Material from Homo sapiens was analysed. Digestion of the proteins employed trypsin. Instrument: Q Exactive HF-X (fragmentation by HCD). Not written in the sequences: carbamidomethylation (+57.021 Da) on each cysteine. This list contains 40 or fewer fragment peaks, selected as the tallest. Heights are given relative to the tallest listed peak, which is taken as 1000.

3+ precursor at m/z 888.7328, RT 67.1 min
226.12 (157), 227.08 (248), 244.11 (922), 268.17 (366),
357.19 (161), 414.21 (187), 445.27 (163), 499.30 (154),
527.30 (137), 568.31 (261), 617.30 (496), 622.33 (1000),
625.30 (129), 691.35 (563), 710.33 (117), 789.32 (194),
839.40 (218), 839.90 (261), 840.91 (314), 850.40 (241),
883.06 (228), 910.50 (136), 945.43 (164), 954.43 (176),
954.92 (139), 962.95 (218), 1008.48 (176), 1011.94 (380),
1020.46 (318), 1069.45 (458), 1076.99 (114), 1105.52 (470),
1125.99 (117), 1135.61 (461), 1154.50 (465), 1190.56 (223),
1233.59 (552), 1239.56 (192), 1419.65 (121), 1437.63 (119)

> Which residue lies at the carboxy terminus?
Arginine, symbol R.

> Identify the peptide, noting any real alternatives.
WGLGLDDEGSSQGEPQSK[Label:2H(4)]S[Phospho]PQESR[Label:13C(6)]
Match probability: 0.99

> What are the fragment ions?
268.17 -> y2, 622.33 -> y5, 789.32 -> y6, 1008.48 -> y8, 1233.59 -> y10, 617.30 -> y10^2, 1419.65 -> y12, 710.33 -> y12^2, 954.43 -> y17^2, 1011.94 -> y18^2, 1069.45 -> y19^2, 1125.99 -> y20^2, 1154.50 -> y21^2, 1239.56 -> y23^2, 244.11 -> b2, 357.19 -> b3, 414.21 -> b4, 527.30 -> b5, 691.35 -> y6-98, 910.50 -> y8-98, 1135.61 -> y10-98, 568.31 -> y10-98^2, 840.91 -> y16-98^2, 945.43 -> y17-18^2, 962.95 -> y18-98^2, 1020.46 -> y19-98^2, 1105.52 -> y21-98^2, 1190.56 -> y23-98^2, 499.30 -> a5, 883.06 -> p-17^3, 226.12 -> internal PQ, 445.27 -> internal PQSK[Label:2H(4)]

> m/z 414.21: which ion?
m/z 414.21 corresponds to b4, i.e. the first 4 residues (WGLG), charge 1+.

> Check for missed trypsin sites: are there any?
None.

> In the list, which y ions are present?
y2, y5, y6, y8, y10, y12, y17, y18, y19, y20, y21 and y23.

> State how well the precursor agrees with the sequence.
The calculated m/z is 888.7321, so the error is +0.8 ppm.